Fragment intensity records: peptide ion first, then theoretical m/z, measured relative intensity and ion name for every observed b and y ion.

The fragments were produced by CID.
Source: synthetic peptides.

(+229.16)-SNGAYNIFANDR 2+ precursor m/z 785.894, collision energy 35
(290.146 30) (y2+)
(317.202 110) (b1+)
(368.193 10) (y6++)
(404.189 40) (y3+)
(425.214 20) (y7++)
(431.245 180) (b2+)
(475.226 330) (y4+)
(488.267 210) (b3+)
(506.746 50) (y8++)
(542.265 30) (y9++)
(559.304 360) (b4+)
(570.775 230) (y10++)
(622.294 350) (y5+)
(627.797 60) (y11++)
(722.367 370) (b5+)
(735.378 260) (y6+)
(836.410 759) (b6+)
(849.421 250) (y7+)
(949.494 999) (b7+)
(1012.485 180) (y8+)
(1083.522 150) (y9+)
(1096.562 460) (b8+)
(1140.543 370) (y10+)
(1167.600 290) (b9+)
(1254.586 320) (y11+)
(1281.642 110) (b10+)
(1396.669 989) (b11+)

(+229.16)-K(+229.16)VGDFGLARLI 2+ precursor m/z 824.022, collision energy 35
(472.324 10) (y4+)
(503.310 10) (b5++)
(531.821 60) (b6++)
(587.428 150) (b1+)
(588.363 110) (b7++)
(623.882 70) (b8++)
(642.430 40) (y6+)
(686.497 50) (b2+)
(701.932 190) (b9++)
(743.518 40) (b3+)
(758.474 90) (b10++)
(789.498 999) (y7+)
(858.545 929) (b4+)
(904.525 10) (y8+)
(961.547 60) (y9+)
(1005.613 20) (b5+)
(1060.615 100) (y10+)
(1062.635 20) (b6+)
(1175.719 20) (b7+)
(1246.756 20) (b8+)

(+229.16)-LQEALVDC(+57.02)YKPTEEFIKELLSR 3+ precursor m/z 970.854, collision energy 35
(343.254 160) (b1+)
(375.235 10) (y3+)
(471.313 180) (b2+)
(488.319 40) (y4+)
(503.308 40) (y8++)
(600.355 270) (b3+)
(617.362 260) (y5+)
(632.351 10) (y10++)
(671.393 230) (b4+)
(682.875 300) (y11++)
(725.384 10) (b10++)
(731.401 10) (y12++)
(745.457 110) (y6+)
(773.910 110) (b11++)
(784.477 360) (b5+)
(795.448 500) (y13++)
(824.434 140) (b12++)
(858.541 200) (y7+)
(876.980 350) (y14++)
(883.545 290) (b6+)
(888.956 100) (b13++)
(953.477 470) (b14++)
(956.995 999) (y15++)
(998.572 739) (b7+)
(1005.609 40) (y8+)
(1014.509 190) (y16++)
(1027.011 20) (b15++)
(1064.043 280) (y17++)
(1083.553 100) (b16++)
(1120.585 220) (y18++)
(1134.652 40) (y9+)
(1147.601 60) (b17++)
(1156.104 80) (y19++)
(1158.603 150) (b8+)
(1212.122 270) (b18++)
(1263.694 40) (y10+)
(1268.664 340) (b19++)
(1284.654 400) (y21++)
(1321.666 200) (b9+)
(1325.206 160) (b20++)
(1364.742 30) (y11+)
(1368.722 250) (b21++)
(1546.814 10) (b11+)
(1589.890 250) (y13+)
(1752.953 20) (y14+)

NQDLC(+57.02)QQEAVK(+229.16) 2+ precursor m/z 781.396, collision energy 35
(243.109 50) (b2+)
(358.136 200) (b3+)
(376.276 999) (y1+)
(471.220 150) (b4+)
(475.344 400) (y2+)
(546.381 470) (y3+)
(602.831 30) (y8++)
(631.250 110) (b5+)
(660.345 40) (y9++)
(675.424 420) (y4+)
(724.374 100) (y10++)
(759.309 300) (b6+)
(803.482 270) (y5+)
(887.368 130) (b7+)
(931.541 300) (y6+)
(1016.410 140) (b8+)
(1087.447 160) (b9+)
(1091.572 539) (y7+)
(1186.516 509) (b10+)
(1204.656 130) (y8+)
(1319.683 200) (y9+)

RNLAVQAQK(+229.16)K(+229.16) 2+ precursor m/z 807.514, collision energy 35
(341.703 460) (b6++)
(376.276 929) (y1+)
(377.222 100) (b7++)
(455.272 380) (b4+)
(580.382 699) (y6++)
(619.880 240) (b9++)
(672.442 130) (y8++)
(729.464 170) (y9++)
(753.437 10) (b7+)
(1159.756 879) (y6+)
(1238.753 999) (b9+)
(1457.920 859) (y9+)

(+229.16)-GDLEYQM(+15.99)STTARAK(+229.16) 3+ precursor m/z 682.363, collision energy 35
(402.219 500) (b2+)
(644.345 999) (b4+)
(822.435 500) (y12++)
(935.467 500) (b6+)

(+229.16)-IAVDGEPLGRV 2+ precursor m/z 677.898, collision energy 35
(343.254 60) (b1+)
(414.291 50) (b2+)
(513.360 40) (b3+)
(541.346 230) (y5+)
(619.359 80) (b10++)
(628.387 999) (b4+)
(685.408 20) (b5+)
(727.410 330) (y7+)
(814.451 250) (b6+)
(842.437 40) (y8+)
(941.505 30) (y9+)
(1012.542 80) (y10+)
(1024.588 20) (b8+)

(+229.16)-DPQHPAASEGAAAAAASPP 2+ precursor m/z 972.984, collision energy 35
(345.197 80) (b1+)
(570.308 20) (b3+)
(581.788 10) (b9++)
(610.299 30) (b10++)
(645.817 70) (b11++)
(681.336 110) (b12++)
(707.367 110) (b4+)
(716.855 210) (b13++)
(726.378 20) (y9+)
(752.373 420) (b14++)
(787.892 330) (b15++)
(800.889 10) (y18++)
(823.410 629) (b16++)
(866.926 999) (b17++)
(875.457 20) (b6+)
(915.453 100) (b18++)
(946.494 70) (b7+)
(1033.526 10) (b8+)
(1162.569 30) (b9+)
(1238.601 10) (y15+)
(1290.628 20) (b11+)
(1361.665 20) (b12+)
(1432.702 20) (b13+)
(1503.739 40) (b14+)
(1600.771 50) (y18+)
(1645.813 30) (b16+)
(1732.845 150) (b17+)